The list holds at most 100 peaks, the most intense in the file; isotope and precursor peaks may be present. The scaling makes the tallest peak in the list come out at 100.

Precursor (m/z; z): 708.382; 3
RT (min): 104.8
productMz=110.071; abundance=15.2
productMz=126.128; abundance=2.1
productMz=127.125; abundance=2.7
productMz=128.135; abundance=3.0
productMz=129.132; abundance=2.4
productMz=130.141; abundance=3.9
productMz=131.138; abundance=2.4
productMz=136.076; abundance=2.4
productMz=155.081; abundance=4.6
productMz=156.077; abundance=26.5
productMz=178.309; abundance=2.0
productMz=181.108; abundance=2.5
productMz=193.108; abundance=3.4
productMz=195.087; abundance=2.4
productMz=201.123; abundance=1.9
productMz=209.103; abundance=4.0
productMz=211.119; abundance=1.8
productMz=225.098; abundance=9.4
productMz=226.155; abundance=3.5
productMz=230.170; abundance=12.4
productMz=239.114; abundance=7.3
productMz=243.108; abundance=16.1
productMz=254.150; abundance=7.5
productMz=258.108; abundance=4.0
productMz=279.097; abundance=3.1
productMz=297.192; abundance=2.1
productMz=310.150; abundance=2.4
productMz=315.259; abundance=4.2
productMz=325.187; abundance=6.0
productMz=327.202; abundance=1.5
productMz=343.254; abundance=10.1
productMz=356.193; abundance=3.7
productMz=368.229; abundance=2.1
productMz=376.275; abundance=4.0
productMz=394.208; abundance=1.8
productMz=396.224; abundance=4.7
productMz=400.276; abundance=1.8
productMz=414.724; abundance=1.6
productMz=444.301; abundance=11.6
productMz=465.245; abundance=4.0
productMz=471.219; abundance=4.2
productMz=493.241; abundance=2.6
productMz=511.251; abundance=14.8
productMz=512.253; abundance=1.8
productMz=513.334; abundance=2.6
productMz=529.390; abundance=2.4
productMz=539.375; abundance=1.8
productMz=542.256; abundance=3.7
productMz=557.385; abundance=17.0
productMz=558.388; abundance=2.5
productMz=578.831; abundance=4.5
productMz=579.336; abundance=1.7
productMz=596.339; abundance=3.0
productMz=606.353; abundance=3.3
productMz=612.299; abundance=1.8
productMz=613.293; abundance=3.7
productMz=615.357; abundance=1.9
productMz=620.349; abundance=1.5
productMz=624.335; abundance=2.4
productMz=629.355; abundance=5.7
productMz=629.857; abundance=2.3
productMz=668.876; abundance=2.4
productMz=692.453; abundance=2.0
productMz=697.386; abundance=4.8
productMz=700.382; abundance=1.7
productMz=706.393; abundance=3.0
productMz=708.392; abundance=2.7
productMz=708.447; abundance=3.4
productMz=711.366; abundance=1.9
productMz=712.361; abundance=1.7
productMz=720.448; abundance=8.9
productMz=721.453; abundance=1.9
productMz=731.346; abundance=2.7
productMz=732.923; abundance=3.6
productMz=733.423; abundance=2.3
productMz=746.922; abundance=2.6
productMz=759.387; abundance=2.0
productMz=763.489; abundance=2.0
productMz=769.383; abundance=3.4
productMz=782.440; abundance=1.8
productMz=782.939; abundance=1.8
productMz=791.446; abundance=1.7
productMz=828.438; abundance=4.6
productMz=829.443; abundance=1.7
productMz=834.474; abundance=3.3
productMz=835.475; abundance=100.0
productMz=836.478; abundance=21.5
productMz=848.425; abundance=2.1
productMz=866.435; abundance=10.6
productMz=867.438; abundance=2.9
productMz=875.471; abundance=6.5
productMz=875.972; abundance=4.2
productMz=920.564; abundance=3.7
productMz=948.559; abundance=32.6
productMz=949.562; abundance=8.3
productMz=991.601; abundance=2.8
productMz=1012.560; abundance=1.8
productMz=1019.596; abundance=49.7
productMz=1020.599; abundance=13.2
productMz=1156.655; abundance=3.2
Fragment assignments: y1 +H 156.08, y2 +S 243.11, y3 +L 356.19, y4 +D 471.22, y5 +A 542.26, y6 +A 613.29, y7 +V 712.36, y8 +G 769.38, y9 +P 866.44, b1 +(+229.16)-L 343.25, b2 +T 444.30, b3 +L 557.39, b4 +Y 720.45, b5 +D 835.48, b6 +I 948.56, b7 +A 1019.60, b8 +H 1156.66, b8 2+ 578.83, b9 2+ +T 629.36, b11 2+ +PG 706.39, b13 2+ +VA 791.45, y2-H2O 225.10, y9-H2O 848.43, b3-H2O 539.38, b9-H2O 2+ 620.35, b10-H2O 2+ 668.88, b11-H2O 2+ 697.39, b12-H2O 2+ 746.92, b13-H2O 2+ 782.44, b15-H2O 2+ 875.47, a1 315.26, a3 529.39, a4 692.45, a6 920.56, a7 991.60, internal PG 155.08, internal AH-CO 181.11, internal LS 201.12, internal AH 209.10, internal HT-CO 211.12, internal HT 239.11, internal PGV 254.15, internal AAD 258.11, internal YD 279.10, internal AHT 310.15, internal PGVA 325.19, internal PGVAA 396.22, internal PGVAAD 511.25, imm. H 110.07, imm. Y 136.08, whole tag 230.17, reporter 126.13, reporter 127.13, reporter 128.14, reporter 129.13, reporter 130.14, reporter 131.14, internal PGVAAD isotope 512.25, b3 isotope 558.39, b8 2+ isotope 579.34, b9 2+ isotope 629.86, b4 isotope 721.45, b13-H2O 2+ isotope 782.94, b5 isotope 836.48, y9 isotope 867.44, b15-H2O 2+ isotope 875.97, b6 isotope 949.56, b7 isotope 1020.60
Leading candidate: (+229.16)-LTLYDIAHTPGVAADLSH - very strong, 99%
Modifications: a TMT 6/10/11-plex tag on the N-terminus
Elemental formula: C93[13C]4H152N23[15N]O29
Intensity explained: 87%
Backbone bonds with an ion: 17 of 17
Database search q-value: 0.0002
Protein match: Malate dehydrogenase, mitochondrial (Mdh2, P08249)
Organism: Mus musculus
Neutral mass: 2122.124 Da
Specificity: one end was not made by the enzyme
Order not shown by the fragments: none

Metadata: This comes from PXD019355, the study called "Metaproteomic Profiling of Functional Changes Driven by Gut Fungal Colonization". organism=Mus musculus. Sample details: material: jejunal tissue. Proteins were digested with trypsin. Setup: Orbitrap Fusion Lumos, HCD.